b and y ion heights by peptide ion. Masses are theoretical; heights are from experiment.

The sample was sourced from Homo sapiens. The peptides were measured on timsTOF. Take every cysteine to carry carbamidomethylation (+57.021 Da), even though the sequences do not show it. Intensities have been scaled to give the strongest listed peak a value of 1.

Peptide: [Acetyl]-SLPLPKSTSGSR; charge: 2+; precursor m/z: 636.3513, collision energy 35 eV
340.187, int 0.745 = b3
406.204, int 0.096 = y4
453.271, int 0.340 = b4
550.324, int 0.192 = b5
722.379, int 0.035 = y7
819.432, int 1.000 = y8
932.516, int 0.186 = y9

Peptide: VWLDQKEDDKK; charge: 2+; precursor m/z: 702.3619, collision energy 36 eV
275.208, int 0.783 = y2
634.304, int 0.536 = y5
642.325, int 0.812 = b5
762.399, int 1.000 = y6
770.420, int 0.580 = b6
890.458, int 0.783 = y7
899.462, int 0.957 = b7
1005.485, int 0.580 = y8
1014.489, int 0.638 = b8
1118.569, int 0.942 = y9
1129.516, int 0.826 = b9

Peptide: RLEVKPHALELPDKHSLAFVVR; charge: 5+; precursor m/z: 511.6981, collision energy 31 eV
274.187, int 0.403 = y2
373.256, int 0.663 = y3
399.235, int 0.230 = b3
430.759, int 0.403 = b7^2+
464.772, int 0.193 = y8^2+
466.277, int 0.992 = b8^2+
498.303, int 0.350 = b4
520.324, int 0.926 = y4
522.819, int 0.580 = b9^2+
528.819, int 0.522 = y9^2+
586.333, int 0.300 = y10^2+
587.341, int 0.609 = b10^2+
591.361, int 1.000 = y5
626.398, int 0.691 = b5
634.859, int 0.399 = y11^2+
643.883, int 0.292 = b11^2+
704.445, int 0.350 = y6
723.451, int 0.198 = b6
749.922, int 0.300 = b13^2+
755.922, int 0.222 = y13^2+
791.477, int 0.280 = y7
812.464, int 0.202 = y14^2+
813.970, int 0.226 = b14^2+
928.536, int 0.432 = y8
931.547, int 0.313 = b8
1171.658, int 0.169 = y10

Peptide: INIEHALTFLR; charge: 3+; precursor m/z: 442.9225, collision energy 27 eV
228.134, int 0.256 = b2
341.218, int 0.488 = b3
429.253, int 0.644 = y7^2+
435.271, int 0.364 = y3
536.319, int 0.481 = y4
607.320, int 0.651 = b5
607.338, int 0.318 = y10^2+
649.403, int 0.659 = y5
678.357, int 0.488 = b6
720.440, int 1.000 = y6
857.499, int 0.488 = y7
986.542, int 0.364 = y8

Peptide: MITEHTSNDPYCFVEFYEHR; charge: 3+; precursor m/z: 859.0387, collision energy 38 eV
346.180, int 0.871 = b3
441.220, int 0.386 = y3
475.222, int 0.068 = b4
490.235, int 0.712 = y7^2+
563.745, int 0.530 = b10^2+
604.284, int 0.924 = y4
643.785, int 0.500 = y9^2+
725.292, int 0.182 = b12^2+
751.352, int 0.402 = y5
773.843, int 0.727 = y11^2+
798.827, int 0.636 = b13^2+
800.361, int 0.432 = b7
831.356, int 0.280 = y12^2+
848.361, int 0.470 = b14^2+
880.395, int 1.000 = y6
912.882, int 0.720 = b15^2+
914.404, int 0.348 = b8
931.894, int 0.280 = y14^2+
979.463, int 0.545 = y7
1029.431, int 0.962 = b9
1126.532, int 0.553 = y8
1165.992, int 0.447 = y18^2+
1222.534, int 0.432 = y19^2+
1286.562, int 1.000 = y9
1289.547, int 0.273 = b11

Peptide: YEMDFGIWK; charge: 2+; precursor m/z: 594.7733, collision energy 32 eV
293.113, int 0.224 = b2
333.192, int 0.682 = y2
446.276, int 0.323 = y3
503.298, int 0.305 = y4
650.366, int 0.386 = y5
686.249, int 0.224 = b5
765.393, int 0.538 = y6
896.433, int 1.000 = y7
1025.476, int 0.202 = y8

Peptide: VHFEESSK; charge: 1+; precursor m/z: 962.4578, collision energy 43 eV
237.135, int 0.333 = b2
450.219, int 0.516 = y4
513.246, int 1.000 = b4
579.262, int 0.484 = y5
642.288, int 0.484 = b5
726.330, int 0.581 = y6
729.320, int 0.505 = b6

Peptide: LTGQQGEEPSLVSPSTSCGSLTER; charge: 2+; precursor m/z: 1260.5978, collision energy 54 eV
400.219, int 0.500 = b4
405.209, int 0.469 = y3
528.278, int 0.510 = b5
843.384, int 0.531 = b8
1027.469, int 0.428 = b10
1140.553, int 1.000 = b11
1194.542, int 0.092 = y11
1281.574, int 0.224 = y12
1380.642, int 0.092 = y13